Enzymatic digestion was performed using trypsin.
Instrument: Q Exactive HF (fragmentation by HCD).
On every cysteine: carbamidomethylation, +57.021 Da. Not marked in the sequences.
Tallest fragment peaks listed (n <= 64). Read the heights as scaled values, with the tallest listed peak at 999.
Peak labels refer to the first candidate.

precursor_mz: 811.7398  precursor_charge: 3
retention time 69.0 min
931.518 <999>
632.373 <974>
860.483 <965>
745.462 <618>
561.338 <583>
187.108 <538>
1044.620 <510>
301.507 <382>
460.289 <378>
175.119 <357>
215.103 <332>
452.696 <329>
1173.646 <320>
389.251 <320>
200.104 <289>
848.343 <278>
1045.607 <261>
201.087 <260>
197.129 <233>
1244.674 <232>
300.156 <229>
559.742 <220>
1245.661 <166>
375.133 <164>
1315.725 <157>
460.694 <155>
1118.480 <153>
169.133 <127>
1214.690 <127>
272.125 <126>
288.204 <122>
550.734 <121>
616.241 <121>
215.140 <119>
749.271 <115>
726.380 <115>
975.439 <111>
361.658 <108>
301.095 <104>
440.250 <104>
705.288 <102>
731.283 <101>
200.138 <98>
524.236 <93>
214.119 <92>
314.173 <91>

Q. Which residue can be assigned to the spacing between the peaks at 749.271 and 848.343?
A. The difference is 99.072, which corresponds to valine (V), residue mass 99.068.

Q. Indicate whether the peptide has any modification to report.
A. Modifications to report: none.

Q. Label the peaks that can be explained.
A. 175.119: y1 +R; 288.204: y2 +L; 389.251: y3 +T; 460.289: y4 +A; 561.338: y5 +T; 632.373: y6 +A; 745.462: y7 +L; 860.483: y8 +D; 931.518: y9 +A; 1044.620: y10 +L; 1173.646: y11 +E; 1244.674: y12 +A; 1315.725: y13 +A; 215.103: b2 +DV; 375.133: b3 +C; 749.271: b7; 848.343: b8 +V; 1118.480: b11 +AQA; 616.241: b6-H2O; 187.108: a2; 197.129: int. TL-H2O; 200.104: int. AQ; 201.087: int. AE; 214.119: int. AAA; 215.140: int. TL; 272.125: int. AAE; 300.156: int. LAD; 314.173: int. AEL

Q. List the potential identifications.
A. DVCGTTDVAQAAAELADLATATLR
Conf.: 99%

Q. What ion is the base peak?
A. The ion at m/z 931.518 is y9, corresponding to the last 9 residues (ADLATATLR), charge 1+.

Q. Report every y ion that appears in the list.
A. y1, y2, y3, y4, y5, y6, y7, y8, y9, y10, y11, y12 and y13.